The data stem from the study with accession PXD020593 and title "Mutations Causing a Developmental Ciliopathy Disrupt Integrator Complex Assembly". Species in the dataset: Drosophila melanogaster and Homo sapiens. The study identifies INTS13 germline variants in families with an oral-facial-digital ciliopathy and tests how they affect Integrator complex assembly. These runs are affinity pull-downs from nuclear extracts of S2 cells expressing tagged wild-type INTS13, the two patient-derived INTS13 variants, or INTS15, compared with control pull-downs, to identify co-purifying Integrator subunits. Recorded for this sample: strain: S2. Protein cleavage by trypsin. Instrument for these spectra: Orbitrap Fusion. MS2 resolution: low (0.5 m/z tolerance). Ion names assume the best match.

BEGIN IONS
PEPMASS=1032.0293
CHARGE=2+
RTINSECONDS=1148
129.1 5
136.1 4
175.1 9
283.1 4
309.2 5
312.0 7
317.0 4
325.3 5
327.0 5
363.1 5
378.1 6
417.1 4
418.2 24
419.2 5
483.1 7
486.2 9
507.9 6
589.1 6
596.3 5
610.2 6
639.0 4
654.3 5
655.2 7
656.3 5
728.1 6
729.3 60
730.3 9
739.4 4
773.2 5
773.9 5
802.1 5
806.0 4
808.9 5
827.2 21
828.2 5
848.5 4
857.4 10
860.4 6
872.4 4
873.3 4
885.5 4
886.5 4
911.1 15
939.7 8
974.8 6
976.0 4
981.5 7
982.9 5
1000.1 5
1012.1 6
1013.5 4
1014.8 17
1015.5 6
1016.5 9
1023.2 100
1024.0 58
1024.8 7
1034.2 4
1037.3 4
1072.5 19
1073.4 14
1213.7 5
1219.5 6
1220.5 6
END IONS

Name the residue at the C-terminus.
Arginine, R.

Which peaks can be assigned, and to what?
175.1 (y1) | 317.0 (y3) | 418.2 (y4) | 729.3 (y7) | 857.4 (y8) | 1072.5 (y11) | 1219.5 (y12) | 860.4 (y17²⁺) | 911.1 (y18²⁺) | 939.7 (y19²⁺) | 327.0 (b4-NH3) | 827.2 (b9-NH3) | 1023.2 (prec-H2O²⁺) | 1024.0 (prec-NH3²⁺) | 419.2 (y4 iso1) | 730.3 (y7 iso1) | 828.2 (b9-NH3 iso1) | 1073.4 (y11 iso1)

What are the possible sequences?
{"QGGTSSLNVFGSAKPVDTAAR": 0.99}

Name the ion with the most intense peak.
At m/z 1023.2: prec-H2O²⁺, corresponding to the whole peptide after loss of water.

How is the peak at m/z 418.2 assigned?
The signal at m/z 418.2 is annotated y4: the last 4 residues (TAAR), charge 1+.

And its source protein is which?
Eukaryotic initiation factor 4B (eIF4B, Q7PLL3, Drosophila melanogaster), residues 306 to 326.